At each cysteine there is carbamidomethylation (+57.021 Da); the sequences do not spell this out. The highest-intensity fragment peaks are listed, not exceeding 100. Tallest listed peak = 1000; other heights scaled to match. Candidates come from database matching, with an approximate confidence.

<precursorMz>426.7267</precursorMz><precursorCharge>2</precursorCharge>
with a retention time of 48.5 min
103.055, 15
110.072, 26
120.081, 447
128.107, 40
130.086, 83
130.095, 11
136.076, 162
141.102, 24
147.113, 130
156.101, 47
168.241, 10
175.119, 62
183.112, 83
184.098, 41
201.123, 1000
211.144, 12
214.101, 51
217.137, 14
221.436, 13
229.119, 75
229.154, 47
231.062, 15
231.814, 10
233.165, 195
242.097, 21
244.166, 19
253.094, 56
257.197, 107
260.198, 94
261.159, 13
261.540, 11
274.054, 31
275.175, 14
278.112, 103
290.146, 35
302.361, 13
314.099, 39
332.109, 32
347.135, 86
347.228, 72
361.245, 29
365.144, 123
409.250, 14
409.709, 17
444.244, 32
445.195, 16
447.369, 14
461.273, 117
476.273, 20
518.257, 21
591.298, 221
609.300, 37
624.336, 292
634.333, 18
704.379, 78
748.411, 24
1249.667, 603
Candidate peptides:
#1 DLYNSIK, probability 50%
#2 DIYNSLK, probability 50%
These differ only by I and L, which have the same mass.
Neutral mass: 851.439 Da
Marked peaks (best match): 201.123 -> a2, 624.336 -> y5, 136.076 -> imm. Y, 147.113 -> y1, 365.144 -> int YNS, 461.273 -> y4, 278.112 -> int YN, 260.198 -> y2, 347.135 -> int YNS-H2O, 130.086 -> y1-NH3, 229.119 -> b2, 347.228 -> y3, 444.244 -> y4-NH3

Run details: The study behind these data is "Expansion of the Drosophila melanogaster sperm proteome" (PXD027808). Species of origin: Drosophila melanogaster. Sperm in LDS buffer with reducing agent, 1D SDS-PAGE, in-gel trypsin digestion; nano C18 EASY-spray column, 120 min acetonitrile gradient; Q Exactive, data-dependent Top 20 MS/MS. Sample details: strain: w1118; material: sperm from seminal vesicles; time: 7 days old; medium: cornmeal medium. The peptides result from digestion with trypsin. The data come from Q Exactive.